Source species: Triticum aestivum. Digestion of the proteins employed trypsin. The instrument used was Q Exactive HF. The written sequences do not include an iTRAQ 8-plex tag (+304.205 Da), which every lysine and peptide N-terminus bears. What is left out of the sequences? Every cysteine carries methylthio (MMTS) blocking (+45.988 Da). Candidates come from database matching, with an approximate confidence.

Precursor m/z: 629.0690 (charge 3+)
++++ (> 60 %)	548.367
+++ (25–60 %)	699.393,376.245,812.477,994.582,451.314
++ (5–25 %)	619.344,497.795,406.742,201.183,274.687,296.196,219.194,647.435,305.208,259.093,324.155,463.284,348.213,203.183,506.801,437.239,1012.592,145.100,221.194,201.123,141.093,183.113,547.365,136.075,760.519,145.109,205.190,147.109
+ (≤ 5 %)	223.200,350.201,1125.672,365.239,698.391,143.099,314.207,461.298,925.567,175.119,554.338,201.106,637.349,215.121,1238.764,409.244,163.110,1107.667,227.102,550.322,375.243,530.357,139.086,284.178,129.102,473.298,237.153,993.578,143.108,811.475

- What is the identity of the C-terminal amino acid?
  K (lysine).

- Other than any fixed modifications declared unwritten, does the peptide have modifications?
  No, there is none to report.

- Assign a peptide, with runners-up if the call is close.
    APPEILSLLVPK (0.99)

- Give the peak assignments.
  - y1, 451.314
- y2, 548.367
- y2++, 274.687
- y3, 647.435
- y4, 760.519
- b1, 376.245
- b2, 473.298
- b4, 699.393
- b5, 812.477
- b6, 925.567
- b7, 1012.592
- b8, 1125.672
- b9, 1238.764
- y2-H2O, 530.357
- b7-H2O, 994.582
- b8-H2O, 1107.667
- LS-H2O internal, 183.113
- LS internal, 201.123
- PE internal, 227.102
- ILS-H2O internal, 296.196
- ILS internal, 314.207
- PPE internal, 324.155
- PPEI internal, 437.239
- PPEIL internal, 550.322
- PPEILS internal, 637.349